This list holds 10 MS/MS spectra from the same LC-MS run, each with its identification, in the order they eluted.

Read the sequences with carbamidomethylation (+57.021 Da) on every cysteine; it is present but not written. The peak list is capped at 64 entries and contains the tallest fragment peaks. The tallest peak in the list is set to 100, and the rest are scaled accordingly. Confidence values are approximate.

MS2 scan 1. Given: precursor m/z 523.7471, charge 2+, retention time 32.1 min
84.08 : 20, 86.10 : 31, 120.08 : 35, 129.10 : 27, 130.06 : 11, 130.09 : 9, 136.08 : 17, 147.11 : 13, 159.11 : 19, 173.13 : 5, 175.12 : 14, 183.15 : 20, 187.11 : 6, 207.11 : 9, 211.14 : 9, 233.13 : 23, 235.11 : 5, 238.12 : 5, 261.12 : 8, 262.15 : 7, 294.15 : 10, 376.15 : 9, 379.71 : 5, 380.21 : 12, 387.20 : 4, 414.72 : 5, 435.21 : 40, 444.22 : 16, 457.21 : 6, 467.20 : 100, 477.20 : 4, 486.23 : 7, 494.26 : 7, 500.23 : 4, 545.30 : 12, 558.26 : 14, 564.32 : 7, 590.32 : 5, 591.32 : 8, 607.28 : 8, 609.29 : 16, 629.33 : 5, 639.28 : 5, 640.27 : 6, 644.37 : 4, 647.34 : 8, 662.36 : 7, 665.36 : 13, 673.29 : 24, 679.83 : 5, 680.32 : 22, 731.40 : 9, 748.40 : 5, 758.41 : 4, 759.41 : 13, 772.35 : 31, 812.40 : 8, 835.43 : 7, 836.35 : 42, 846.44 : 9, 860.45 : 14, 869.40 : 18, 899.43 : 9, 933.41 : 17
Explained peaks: 147.11 -> y1 +K; 294.15 -> y2 +M(+15.99); 457.21 -> y3 +Y; 558.26 -> y4 +T; 673.29 -> y5 +D; 836.35 -> y6 +Y; 933.41 -> y7 +P; 467.20 -> y7++; 211.14 -> b2 +LP; 129.10 -> y1-H2O; 130.09 -> y1-NH3; 494.26 -> y4-CH4SO; 609.29 -> y5-CH4SO; 772.35 -> y6-CH4SO; 869.40 -> y7-CH4SO; 435.21 -> y7-CH4SO++; 183.15 -> a2; 376.15 -> internal-PYD; 477.20 -> internal-PYDT; 640.27 -> internal-PYDTY; 84.08 -> imm K-NH3; 86.10 -> imm L/I; 136.08 -> imm Y
Possible peptides:
* LPYDTYM(+15.99)K (very strong, 99%)
Precursor error: +0.6 ppm
From protein: PROP1-like PPR domain-containing protein (KIW84_074136, A0A9D4ZY80)
Protein's organism: Pisum sativum
Residues the ladder does not order: none
Another precursor seems to contribute: SVESVAIEGR, charge 2, m/z 523.78; its peaks: 175.12 -> y1; 187.11 -> b2; 545.30 -> y5; 644.37 -> y6; 731.40 -> y7; 860.45 -> y8

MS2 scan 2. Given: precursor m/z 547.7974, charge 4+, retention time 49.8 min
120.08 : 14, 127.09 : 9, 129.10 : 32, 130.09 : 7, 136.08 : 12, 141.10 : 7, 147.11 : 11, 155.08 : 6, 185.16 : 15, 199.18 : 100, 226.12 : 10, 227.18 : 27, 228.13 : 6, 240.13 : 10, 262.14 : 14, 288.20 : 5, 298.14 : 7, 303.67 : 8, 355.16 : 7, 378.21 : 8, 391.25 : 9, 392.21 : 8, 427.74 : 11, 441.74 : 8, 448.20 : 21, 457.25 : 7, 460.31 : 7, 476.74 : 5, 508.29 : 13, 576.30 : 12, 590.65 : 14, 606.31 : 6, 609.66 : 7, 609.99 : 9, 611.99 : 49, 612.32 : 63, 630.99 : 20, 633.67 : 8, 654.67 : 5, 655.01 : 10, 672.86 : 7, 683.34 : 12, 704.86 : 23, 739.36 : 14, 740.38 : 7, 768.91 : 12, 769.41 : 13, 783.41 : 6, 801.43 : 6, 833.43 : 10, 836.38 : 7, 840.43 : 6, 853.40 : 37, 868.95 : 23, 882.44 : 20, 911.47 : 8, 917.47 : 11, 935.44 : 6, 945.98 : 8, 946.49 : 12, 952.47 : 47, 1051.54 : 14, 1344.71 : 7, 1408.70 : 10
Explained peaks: 147.11 -> y1 +K; 262.14 -> y2 +D; 448.20 -> y4 +GE; 576.30 -> y5 +K; 739.36 -> y6 +Y; 853.40 -> y7 +N; 952.47 -> y8 +V; 476.74 -> y8++; 1051.54 -> y9 +V; 1408.70 -> y12 +PM(+15.99)I; 704.86 -> y12++; 768.91 -> y13++ +K; 833.43 -> y14++ +E; 868.95 -> y15++ +A; 917.47 -> y16++ +P; 611.99 -> y16+++; 945.98 -> y17++ +G; 630.99 -> y17+++; 654.67 -> y18+++ +A; 227.18 -> b2 +II; 129.10 -> y1-H2O; 130.09 -> y1-NH3; 836.38 -> y7-NH3; 935.44 -> y8-NH3; 1344.71 -> y12-CH4SO; 672.86 -> y12-CH4SO++; 801.43 -> y14-CH4SO++; 199.18 -> a2; 127.09 -> internal-GP-CO; 155.08 -> internal-GP; 226.12 -> internal-AGP; 298.14 -> internal-PAE; 355.16 -> internal-GPAE; 457.25 -> internal-PM(+15.99)IV; 136.08 -> imm Y; 612.32 -> y16+++ isotope; 655.01 -> y18+++ isotope; 769.41 -> y13++ isotope; 946.49 -> y17++ isotope
Possible peptides:
* IIAGPAEKPM(+15.99)IVVNYKGEDK (very strong, 99%)
Precursor error: -0.2 ppm
Residues the ladder does not order: P9-I11, G17-E18

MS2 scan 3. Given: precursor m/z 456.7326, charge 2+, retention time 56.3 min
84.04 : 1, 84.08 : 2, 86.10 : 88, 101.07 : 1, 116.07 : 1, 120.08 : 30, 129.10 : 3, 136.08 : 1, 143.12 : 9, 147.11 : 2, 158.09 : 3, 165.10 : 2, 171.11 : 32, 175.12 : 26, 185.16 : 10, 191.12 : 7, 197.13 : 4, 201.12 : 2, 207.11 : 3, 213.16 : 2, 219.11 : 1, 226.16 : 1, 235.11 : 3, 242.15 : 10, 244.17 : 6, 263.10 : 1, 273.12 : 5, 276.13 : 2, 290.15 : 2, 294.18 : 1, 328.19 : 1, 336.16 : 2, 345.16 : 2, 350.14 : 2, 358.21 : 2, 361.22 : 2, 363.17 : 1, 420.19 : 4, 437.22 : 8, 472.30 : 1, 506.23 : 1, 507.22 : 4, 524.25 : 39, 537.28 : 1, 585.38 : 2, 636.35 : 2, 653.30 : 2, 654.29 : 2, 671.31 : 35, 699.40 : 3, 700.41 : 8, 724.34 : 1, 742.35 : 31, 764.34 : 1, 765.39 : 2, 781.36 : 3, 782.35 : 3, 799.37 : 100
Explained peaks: 175.12 -> y1 +R; 290.15 -> y2 +D; 437.22 -> y3 +F; 524.25 -> y4 +S; 671.31 -> y5 +F; 336.16 -> y5++; 742.35 -> y6 +A; 799.37 -> y7 +G; 171.11 -> b2 +IG; 242.15 -> b3 +A; 158.09 -> y1-NH3; 273.12 -> y2-NH3; 420.19 -> y3-NH3; 506.23 -> y4-H2O; 507.22 -> y4-NH3; 653.30 -> y5-H2O; 654.29 -> y5-NH3; 724.34 -> y6-H2O; 363.17 -> y6-NH3++; 781.36 -> y7-H2O; 782.35 -> y7-NH3; 143.12 -> a2; 191.12 -> internal-AF-CO; 207.11 -> internal-FS-CO; 219.11 -> internal-AF; 235.11 -> internal-FS; 263.10 -> internal-FD; 276.13 -> internal-GAF; 350.14 -> internal-SFD; 86.10 -> imm L/I; 120.08 -> imm F
Possible peptides:
* IGAFSFDR (very strong, 99%)
Precursor error: +0.6 ppm
From protein: AIG1-type G domain-containing protein (KIW84_050072, A0A9D4WIU8)
Protein's organism: Pisum sativum
Residues the ladder does not order: none

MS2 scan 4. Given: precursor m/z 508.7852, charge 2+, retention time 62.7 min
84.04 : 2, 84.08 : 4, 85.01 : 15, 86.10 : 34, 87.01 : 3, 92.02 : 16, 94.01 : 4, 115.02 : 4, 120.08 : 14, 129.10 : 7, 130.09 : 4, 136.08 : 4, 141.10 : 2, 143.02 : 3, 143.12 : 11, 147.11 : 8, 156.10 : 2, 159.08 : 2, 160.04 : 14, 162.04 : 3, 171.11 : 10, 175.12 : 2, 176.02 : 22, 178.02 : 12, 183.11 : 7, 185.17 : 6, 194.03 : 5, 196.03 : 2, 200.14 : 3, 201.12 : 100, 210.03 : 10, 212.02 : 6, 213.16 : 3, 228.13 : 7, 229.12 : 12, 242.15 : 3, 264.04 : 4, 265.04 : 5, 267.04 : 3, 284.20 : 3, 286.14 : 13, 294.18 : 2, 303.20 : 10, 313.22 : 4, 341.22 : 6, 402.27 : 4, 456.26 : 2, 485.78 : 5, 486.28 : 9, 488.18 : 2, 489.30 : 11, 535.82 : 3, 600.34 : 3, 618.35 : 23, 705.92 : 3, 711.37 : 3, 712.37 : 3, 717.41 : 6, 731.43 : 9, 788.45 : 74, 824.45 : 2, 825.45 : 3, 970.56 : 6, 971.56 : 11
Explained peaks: 147.11 -> y1 +K; 303.20 -> y3 +GV; 402.27 -> y4 +V; 489.30 -> y5 +S; 618.35 -> y6 +E; 731.43 -> y7 +L; 788.45 -> y8 +G; 229.12 -> b2 +DL; 286.14 -> b3 +G; 129.10 -> y1-H2O; 130.09 -> y1-NH3; 600.34 -> y6-H2O; 201.12 -> a2; 143.12 -> internal-LG-CO; 171.11 -> internal-LG; 284.20 -> internal-LGL; 84.04 -> imm E-H2O; 84.08 -> imm K-NH3; 86.10 -> imm L/I
Possible peptides:
* DLGLESVGVK (very strong, 99%)
Precursor error: +0.9 ppm
Residues the ladder does not order: D1-L2, G8-V9

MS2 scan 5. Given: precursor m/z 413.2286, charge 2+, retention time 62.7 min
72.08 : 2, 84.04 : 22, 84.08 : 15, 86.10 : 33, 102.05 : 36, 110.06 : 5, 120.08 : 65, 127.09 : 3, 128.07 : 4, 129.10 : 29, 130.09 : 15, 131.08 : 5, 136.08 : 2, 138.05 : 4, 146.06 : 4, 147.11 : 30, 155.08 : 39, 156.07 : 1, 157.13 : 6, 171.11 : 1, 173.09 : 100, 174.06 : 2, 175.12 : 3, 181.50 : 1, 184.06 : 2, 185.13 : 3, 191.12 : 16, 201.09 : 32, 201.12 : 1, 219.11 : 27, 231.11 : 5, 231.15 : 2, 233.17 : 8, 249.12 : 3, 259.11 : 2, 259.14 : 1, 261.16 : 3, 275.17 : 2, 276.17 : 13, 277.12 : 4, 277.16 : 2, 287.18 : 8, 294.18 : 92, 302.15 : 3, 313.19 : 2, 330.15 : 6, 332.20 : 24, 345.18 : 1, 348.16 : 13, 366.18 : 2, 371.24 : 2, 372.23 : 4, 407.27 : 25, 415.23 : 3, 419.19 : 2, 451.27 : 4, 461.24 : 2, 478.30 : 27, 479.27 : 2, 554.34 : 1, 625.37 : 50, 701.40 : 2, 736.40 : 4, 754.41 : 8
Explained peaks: 147.11 -> y1 +K; 294.18 -> y2 +F; 407.27 -> y3 +I; 478.30 -> y4 +A; 625.37 -> y5 +F; 313.19 -> y5++; 754.41 -> y6 +E; 201.09 -> b2 +AE; 348.16 -> b3 +F; 419.19 -> b4 +A; 129.10 -> y1-H2O; 130.09 -> y1-NH3; 276.17 -> y2-H2O; 277.16 -> y2-NH3; 736.40 -> y6-H2O; 330.15 -> b3-H2O; 173.09 -> a2; 157.13 -> internal-AI-CO; 185.13 -> internal-AI; 191.12 -> internal-FA-CO; 219.11 -> internal-FA; 233.17 -> internal-IF-CO; 249.12 -> internal-EF-CO; 259.11 -> internal-EF-H2O; 261.16 -> internal-IF; 277.12 -> internal-EF; 332.20 -> internal-FAI; 461.24 -> internal-EFAI; 479.27 -> internal-FAIF; 84.04 -> imm E-H2O; 84.08 -> imm K-NH3; 86.10 -> imm L/I; 102.05 -> imm E; 120.08 -> imm F
Possible peptides:
* AEFAIFK (very strong, 99%)
Precursor error: -0.7 ppm
From protein: Single-stranded DNA-binding protein why1 (KIW84_023628, A0A9D4YHY6)
Protein's organism: Pisum sativum
Residues the ladder does not order: none

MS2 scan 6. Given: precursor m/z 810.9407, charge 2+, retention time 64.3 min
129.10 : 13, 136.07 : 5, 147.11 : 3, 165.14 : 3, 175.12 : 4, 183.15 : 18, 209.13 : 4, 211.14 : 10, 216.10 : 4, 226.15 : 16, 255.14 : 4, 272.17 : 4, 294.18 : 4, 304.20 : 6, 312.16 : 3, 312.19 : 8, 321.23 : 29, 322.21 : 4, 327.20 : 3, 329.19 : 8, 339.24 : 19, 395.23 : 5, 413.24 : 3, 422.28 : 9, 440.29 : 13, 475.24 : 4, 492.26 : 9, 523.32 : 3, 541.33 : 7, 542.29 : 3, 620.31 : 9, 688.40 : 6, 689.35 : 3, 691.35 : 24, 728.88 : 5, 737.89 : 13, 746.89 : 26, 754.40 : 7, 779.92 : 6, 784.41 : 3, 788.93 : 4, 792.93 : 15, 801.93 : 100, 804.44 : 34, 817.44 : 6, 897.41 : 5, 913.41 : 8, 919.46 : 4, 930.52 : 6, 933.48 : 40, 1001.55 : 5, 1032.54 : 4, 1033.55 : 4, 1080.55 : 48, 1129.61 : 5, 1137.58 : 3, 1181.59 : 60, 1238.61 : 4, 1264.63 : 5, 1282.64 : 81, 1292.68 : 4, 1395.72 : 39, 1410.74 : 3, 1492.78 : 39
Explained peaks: 175.12 -> y1 +R; 272.17 -> y2 +P; 329.19 -> y3 +G; 492.26 -> y4 +Y; 620.31 -> y5 +Q; 691.35 -> y6 +A; 804.44 -> y7 +L; 933.48 -> y8 +E; 1080.55 -> y9 +F; 1181.59 -> y10 +T; 1282.64 -> y11 +T; 1395.72 -> y12 +L; 1492.78 -> y13 +P; 746.89 -> y13++; 226.15 -> b2 +KP; 339.24 -> b3 +L; 440.29 -> b4 +T; 541.33 -> b5 +T; 688.40 -> b6 +F; 817.44 -> b7 +E; 930.52 -> b8 +L; 1129.61 -> b10 +AQ; 1292.68 -> b11 +Y; 255.14 -> y2-NH3; 1264.63 -> y11-H2O; 737.89 -> y13-H2O++; 209.13 -> b2-NH3; 321.23 -> b3-H2O; 322.21 -> b3-NH3; 422.28 -> b4-H2O; 523.32 -> b5-H2O; 801.93 -> parent-H2O++; 183.15 -> internal-PL-CO; 211.14 -> internal-PL; 294.18 -> internal-PLT-H2O; 312.19 -> internal-PLT; 413.24 -> internal-PLTT; 689.35 -> internal-PLTTFE; 136.07 -> imm Y
Possible peptides:
* KPLTTFELAQYGPR (very strong, 99%)
Precursor error: -0.2 ppm
From protein: Tocopherol cyclase (KIW84_050747, A0A9D5ACW0)
Protein's organism: Pisum sativum
Residues the ladder does not order: none

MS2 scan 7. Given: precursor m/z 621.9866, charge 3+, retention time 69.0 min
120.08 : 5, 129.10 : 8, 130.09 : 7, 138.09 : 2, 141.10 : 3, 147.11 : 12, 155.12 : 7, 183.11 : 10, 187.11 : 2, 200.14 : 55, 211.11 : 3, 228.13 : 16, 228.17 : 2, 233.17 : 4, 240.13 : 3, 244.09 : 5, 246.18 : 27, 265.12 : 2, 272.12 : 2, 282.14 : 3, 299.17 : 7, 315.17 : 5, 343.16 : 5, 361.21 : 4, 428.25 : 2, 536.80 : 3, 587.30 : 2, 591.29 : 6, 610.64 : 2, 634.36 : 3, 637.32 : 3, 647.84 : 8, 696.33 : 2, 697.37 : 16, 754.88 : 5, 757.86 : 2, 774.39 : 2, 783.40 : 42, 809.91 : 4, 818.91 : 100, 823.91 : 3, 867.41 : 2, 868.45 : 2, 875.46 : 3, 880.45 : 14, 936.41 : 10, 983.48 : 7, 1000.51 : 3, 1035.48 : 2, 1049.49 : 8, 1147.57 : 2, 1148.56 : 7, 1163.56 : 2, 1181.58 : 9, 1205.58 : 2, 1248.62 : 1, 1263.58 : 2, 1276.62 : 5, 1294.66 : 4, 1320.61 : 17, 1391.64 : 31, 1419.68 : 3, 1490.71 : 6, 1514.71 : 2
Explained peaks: 147.11 -> y1 +K; 246.18 -> y2 +V; 361.21 -> y3 +D; 637.32 -> y5 +FE; 867.41 -> y7 +TE; 1181.58 -> y10 +GTR; 591.29 -> y10++; 1294.66 -> y11 +I; 647.84 -> y11++; 697.37 -> y12++ +V; 754.88 -> y13++ +D; 783.40 -> y14++ +G; 818.91 -> y15++ +A; 875.46 -> y16++ +L; 228.13 -> b2 +NL; 299.17 -> b3 +A; 129.10 -> y1-H2O; 130.09 -> y1-NH3; 228.17 -> y2-H2O; 774.39 -> y14-H2O++; 809.91 -> y15-H2O++; 211.11 -> b2-NH3; 282.14 -> b3-NH3; 200.14 -> a2; 244.09 -> internal-AGD; 272.12 -> internal-GDV; 343.16 -> internal-AGDV; 120.08 -> imm F
Possible peptides:
* NLAGDVIGTRTEFEDVK (very strong, 99%)
Precursor error: +0.3 ppm
Residues the ladder does not order: G8-R10, T11-E12, F13-E14

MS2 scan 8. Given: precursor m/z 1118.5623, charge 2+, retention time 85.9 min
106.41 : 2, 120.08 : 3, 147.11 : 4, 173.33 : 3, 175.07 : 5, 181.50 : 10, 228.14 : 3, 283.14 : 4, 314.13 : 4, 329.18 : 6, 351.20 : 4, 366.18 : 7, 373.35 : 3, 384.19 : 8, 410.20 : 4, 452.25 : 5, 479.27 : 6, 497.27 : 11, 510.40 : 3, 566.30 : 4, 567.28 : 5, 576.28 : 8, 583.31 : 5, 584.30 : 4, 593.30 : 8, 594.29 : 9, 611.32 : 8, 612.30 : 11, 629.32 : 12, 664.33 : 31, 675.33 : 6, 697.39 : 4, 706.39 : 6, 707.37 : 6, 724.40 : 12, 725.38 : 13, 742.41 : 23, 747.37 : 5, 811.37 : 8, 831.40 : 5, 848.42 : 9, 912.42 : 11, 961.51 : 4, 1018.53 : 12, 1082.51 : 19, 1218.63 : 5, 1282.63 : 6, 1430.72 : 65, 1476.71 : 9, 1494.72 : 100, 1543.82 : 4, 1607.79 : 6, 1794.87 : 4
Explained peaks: 147.11 -> y1 +K; 351.20 -> y3 +FG; 567.28 -> y5 +SE; 664.33 -> y6 +P; 811.37 -> y7 +M(+15.99); 912.42 -> y8 +T; 1082.51 -> y10 +GI; 1282.63 -> y12 +TV; 1494.72 -> y14 +PD; 1607.79 -> y15 +I; 629.32 -> b7; 742.41 -> b8 +I; 747.37 -> y7-CH4SO; 848.42 -> y8-CH4SO; 1218.63 -> y12-CH4SO; 1430.72 -> y14-CH4SO; 1476.71 -> y14-H2O; 283.14 -> b4-H2O; 384.19 -> b5-H2O; 497.27 -> b6-H2O; 611.32 -> b7-H2O; 612.30 -> b7-NH3; 724.40 -> b8-H2O; 725.38 -> b8-NH3; 228.14 -> internal-LN; 314.13 -> internal-PDT; 329.18 -> internal-TLN; 583.31 -> internal-PDTVGI; 120.08 -> imm F
Possible peptides:
* AGATTLNIPDTVGITM(+15.99)PSEFGK (strong, 90%)
Precursor error: +0.3 ppm
From protein: 2-isopropylmalate synthase (KIW84_066511, A0A9D5ABN5)
Protein's organism: Pisum sativum
Residues the ladder does not order: A1-N7, P9-D10, T11-V12, G13-I14, S18-E19, F20-G21

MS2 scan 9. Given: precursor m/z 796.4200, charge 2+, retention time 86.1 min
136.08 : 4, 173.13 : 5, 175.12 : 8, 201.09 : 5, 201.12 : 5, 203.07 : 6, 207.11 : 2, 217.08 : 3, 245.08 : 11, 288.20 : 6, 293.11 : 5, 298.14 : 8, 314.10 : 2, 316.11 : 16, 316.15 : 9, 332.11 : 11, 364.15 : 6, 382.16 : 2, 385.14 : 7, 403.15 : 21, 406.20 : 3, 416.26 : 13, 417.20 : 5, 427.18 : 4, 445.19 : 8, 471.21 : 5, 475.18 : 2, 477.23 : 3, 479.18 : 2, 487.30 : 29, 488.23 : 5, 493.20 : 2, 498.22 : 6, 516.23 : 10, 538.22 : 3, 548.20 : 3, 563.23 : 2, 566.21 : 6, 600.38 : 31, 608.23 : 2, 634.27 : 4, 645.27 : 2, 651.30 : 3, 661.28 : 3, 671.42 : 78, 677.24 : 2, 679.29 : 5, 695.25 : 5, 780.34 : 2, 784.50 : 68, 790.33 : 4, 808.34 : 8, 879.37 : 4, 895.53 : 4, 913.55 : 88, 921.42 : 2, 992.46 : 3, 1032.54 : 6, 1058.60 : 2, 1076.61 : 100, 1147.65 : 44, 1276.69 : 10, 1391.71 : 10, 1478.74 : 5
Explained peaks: 175.12 -> y1 +R; 288.20 -> y2 +I; 416.26 -> y3 +Q; 487.30 -> y4 +A; 600.38 -> y5 +L; 671.42 -> y6 +A; 784.50 -> y7 +I; 913.55 -> y8 +E; 1076.61 -> y9 +Y; 1147.65 -> y10 +A; 1276.69 -> y11 +E; 1391.71 -> y12 +D; 1478.74 -> y13 +S; 201.12 -> b2 +LS; 316.15 -> b3 +D; 445.19 -> b4 +E; 516.23 -> b5 +A; 679.29 -> b6 +Y; 808.34 -> b7 +E; 921.42 -> b8 +I; 992.46 -> b9 +A; 895.53 -> y8-H2O; 1058.60 -> y9-H2O; 298.14 -> b3-H2O; 427.18 -> b4-H2O; 498.22 -> b5-H2O; 661.28 -> b6-H2O; 790.33 -> b7-H2O; 173.13 -> a2; 417.20 -> a4; 488.23 -> a5; 651.30 -> a6; 780.34 -> a7; 201.09 -> internal-EA; 203.07 -> internal-SD; 217.08 -> internal-DE-CO; 245.08 -> internal-DE; 293.11 -> internal-YE; 314.10 -> internal-SDE-H2O; 316.11 -> internal-DEA; 332.11 -> internal-SDE; 364.15 -> internal-EAY; 403.15 -> internal-SDEA; 406.20 -> internal-YEI; 477.23 -> internal-AYEI; 479.18 -> internal-DEAY; 493.20 -> internal-EAYE; 136.08 -> imm Y
Possible peptides:
* LSDEAYEIALAQIR (very strong, 99%)
Precursor error: +0.1 ppm
From protein: ATP-dependent zinc metalloprotease FTSH 2 (KIW84_072256, A0A9D4ZU44)
Protein's organism: Pisum sativum
Residues the ladder does not order: none

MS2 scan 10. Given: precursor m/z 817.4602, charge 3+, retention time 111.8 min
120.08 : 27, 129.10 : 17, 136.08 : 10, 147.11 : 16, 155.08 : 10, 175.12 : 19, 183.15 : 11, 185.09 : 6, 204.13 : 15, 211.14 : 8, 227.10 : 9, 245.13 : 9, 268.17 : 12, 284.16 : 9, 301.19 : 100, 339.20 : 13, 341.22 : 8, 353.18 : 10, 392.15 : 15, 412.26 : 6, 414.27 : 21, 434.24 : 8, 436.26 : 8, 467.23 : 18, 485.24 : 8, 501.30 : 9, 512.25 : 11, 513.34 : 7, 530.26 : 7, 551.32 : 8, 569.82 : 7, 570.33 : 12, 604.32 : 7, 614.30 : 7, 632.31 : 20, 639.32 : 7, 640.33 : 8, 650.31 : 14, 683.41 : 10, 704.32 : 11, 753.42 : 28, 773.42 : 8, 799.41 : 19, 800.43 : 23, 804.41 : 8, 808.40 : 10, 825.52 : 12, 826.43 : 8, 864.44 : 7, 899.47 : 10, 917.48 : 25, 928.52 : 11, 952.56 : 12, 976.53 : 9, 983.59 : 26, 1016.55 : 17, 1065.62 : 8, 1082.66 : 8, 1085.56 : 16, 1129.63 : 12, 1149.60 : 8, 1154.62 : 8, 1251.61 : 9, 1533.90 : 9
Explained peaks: 147.11 -> y1 +K; 204.13 -> y2 +G; 301.19 -> y3 +P; 414.27 -> y4 +I; 513.34 -> y5 +V; 825.52 -> y8 +ALQ; 983.59 -> y10 +SA; 1082.66 -> y11 +V; 683.41 -> y14++ +PSV; 1533.90 -> y16 +PA; 650.31 -> b7; 917.48 -> b10 +PGI; 1085.56 -> b12 +PA; 129.10 -> y1-H2O; 284.16 -> y3-NH3; 1065.62 -> y11-NH3; 632.31 -> b7-H2O; 899.47 -> b10-H2O; 155.08 -> internal-PG; 183.15 -> internal-IP-CO; 185.09 -> internal-PS; 211.14 -> internal-IP; 268.17 -> internal-PGI; 339.20 -> internal-APGI; 353.18 -> internal-PAPS; 436.26 -> internal-PGIPA; 551.32 -> internal-PAPSVV; 120.08 -> imm F
Possible peptides:
* SGSLFSAPGIPAPSVVSAALQVIPGK (strong, 90%)
Precursor error: +0.3 ppm
From protein: SLH domain-containing protein (KIW84_012805, A0A9D5BIE7)
Protein's organism: Pisum sativum
Residues the ladder does not order: S1-A7, P8-I10, P11-A12, P13-V15, S17-A18, A19-Q21

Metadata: Taxonomy: Lathyrus oleraceus. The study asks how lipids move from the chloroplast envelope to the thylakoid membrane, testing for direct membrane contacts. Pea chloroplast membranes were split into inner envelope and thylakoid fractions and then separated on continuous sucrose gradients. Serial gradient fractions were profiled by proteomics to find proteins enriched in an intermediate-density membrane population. Pea chloroplasts were lysed, and membranes were separated on discontinuous then continuous sucrose gradients. Fractions were TCA-precipitated, gel-loaded and digested in-gel with trypsin. Peptides were run by nano-LC-MS/MS on a CSH C18 column with an Orbitrap Eclipse and searched with Mascot. Conditions of this sample: material: chloroplast membrane fraction; extract: sucrose gradient membrane fraction, in-gel tryptic digest. The sample was digested using trypsin. Acquisition instrument: Orbitrap Eclipse.